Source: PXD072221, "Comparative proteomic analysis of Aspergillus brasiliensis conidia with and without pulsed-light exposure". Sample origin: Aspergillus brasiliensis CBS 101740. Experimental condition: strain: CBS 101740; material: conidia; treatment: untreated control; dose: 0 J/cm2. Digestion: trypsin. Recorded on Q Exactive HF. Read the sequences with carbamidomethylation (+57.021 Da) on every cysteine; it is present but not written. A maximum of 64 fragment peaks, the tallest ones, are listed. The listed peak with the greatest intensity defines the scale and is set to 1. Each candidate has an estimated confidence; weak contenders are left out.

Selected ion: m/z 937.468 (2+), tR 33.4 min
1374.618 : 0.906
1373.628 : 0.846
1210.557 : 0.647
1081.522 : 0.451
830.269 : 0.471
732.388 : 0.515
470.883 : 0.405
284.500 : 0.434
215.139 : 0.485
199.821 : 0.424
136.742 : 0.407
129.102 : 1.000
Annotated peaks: 732.388 is y7, 1081.522 is y10, 1210.557 is y11, 1373.628 is y12, 215.139 is b2
Candidate sequences: {"TLASKYEAYDAATSVQR": "fairly confident"}
Modified residues: none | Molecular formula: C81H128N22O29 | Monoisotopic mass: 1872.9218 Da | Matched intensity: 42% | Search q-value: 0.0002 | Protein match: Fatty acid synthase subunit alpha (ASPBRDRAFT_205359, A0A1L9UUG5) | Residues: 60-76 | Stretches of unproven order: T1-L2, A3-K5, A8-D10, A11-R17